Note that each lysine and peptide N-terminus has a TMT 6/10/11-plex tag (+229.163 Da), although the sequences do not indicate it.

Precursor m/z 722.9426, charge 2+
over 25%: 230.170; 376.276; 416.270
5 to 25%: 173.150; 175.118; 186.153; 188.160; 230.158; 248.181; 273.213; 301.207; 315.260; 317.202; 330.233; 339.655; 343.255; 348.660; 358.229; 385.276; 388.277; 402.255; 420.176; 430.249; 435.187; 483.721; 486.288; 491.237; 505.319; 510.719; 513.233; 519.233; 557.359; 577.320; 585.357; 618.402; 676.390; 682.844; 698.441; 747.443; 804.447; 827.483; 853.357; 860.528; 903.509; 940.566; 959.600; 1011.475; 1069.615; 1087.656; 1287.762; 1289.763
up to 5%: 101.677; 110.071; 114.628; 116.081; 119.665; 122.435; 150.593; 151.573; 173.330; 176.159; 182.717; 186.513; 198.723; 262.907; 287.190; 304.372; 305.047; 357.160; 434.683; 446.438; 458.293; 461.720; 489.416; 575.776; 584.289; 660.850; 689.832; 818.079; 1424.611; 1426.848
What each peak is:
| m/z | ion |
|---|---|
| 376.276 | y1 |
| 505.319 | y2 |
| 618.402 | y3 |
| 747.443 | y4 |
| 860.528 | y5 |
| 959.600 | y6 |
| 1087.656 | y7 |
| 358.229 | b1 |
| 486.288 | b2 |
| 585.357 | b3 |
| 698.441 | b4 |
| 827.483 | b5 |
| 940.566 | b6 |
| 1069.615 | b7 |
| 330.233 | a1 |
| 458.293 | a2 |
| 557.359 | a3 |
| 230.170 | tag ion |
Peptide call: QQVLELEK (99%)
Mods: only the fixed ones
Chemical formula: C59[13C]8H115N13[15N]2O19
Precursor error: +0.3 ppm
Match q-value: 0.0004
Residues whose order the peaks leave open: none

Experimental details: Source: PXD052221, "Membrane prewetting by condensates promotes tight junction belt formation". The sample derives from Canis lupus familiaris. Sample details: strain: MDCK-II. The protease used was trypsin. The experiment used Orbitrap Fusion Lumos as its mass spectrometer.